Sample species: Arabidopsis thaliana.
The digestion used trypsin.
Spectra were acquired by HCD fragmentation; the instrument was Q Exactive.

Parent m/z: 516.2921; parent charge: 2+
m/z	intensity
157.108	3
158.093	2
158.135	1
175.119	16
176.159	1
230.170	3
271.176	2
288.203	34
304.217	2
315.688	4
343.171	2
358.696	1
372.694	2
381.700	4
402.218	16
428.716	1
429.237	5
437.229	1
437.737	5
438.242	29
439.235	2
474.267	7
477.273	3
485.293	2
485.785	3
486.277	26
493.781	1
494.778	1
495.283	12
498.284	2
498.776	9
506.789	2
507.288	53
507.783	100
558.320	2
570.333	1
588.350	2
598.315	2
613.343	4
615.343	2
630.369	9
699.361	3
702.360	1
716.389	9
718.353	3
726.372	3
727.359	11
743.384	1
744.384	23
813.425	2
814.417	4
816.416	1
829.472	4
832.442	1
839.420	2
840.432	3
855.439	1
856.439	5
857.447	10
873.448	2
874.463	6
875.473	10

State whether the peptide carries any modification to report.
Yes. Modification list: a TMT 6/10/11-plex tag on the N-terminus.

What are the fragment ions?
175.119 y1; 288.203 y2; 474.267 y4; 630.369 y5; 315.688 y5^2; 402.218 b2; 558.320 b3; 615.343 b4; 744.384 b5; 372.694 b5^2; 429.237 b6^2; 157.108 y1-H2O; 158.093 y1-NH3; 271.176 y2-NH3; 613.343 y5-NH3; 598.315 b4-NH3; 726.372 b5-H2O; 727.359 b5-NH3; 716.389 a5; 507.288 precursor-H2O^2; 507.783 precursor-NH3^2; 343.171 internal RGE; 230.170 cleaved tag

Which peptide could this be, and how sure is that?
[+229.1629]-GDRGELR [95%]

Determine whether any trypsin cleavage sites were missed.
1, namely after R3.

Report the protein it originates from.
Plastid-lipid-associated protein 6, chloroplastic (PAP6, Q9LW57), residues 273 to 279 (not unique: other genes encoding it, 1).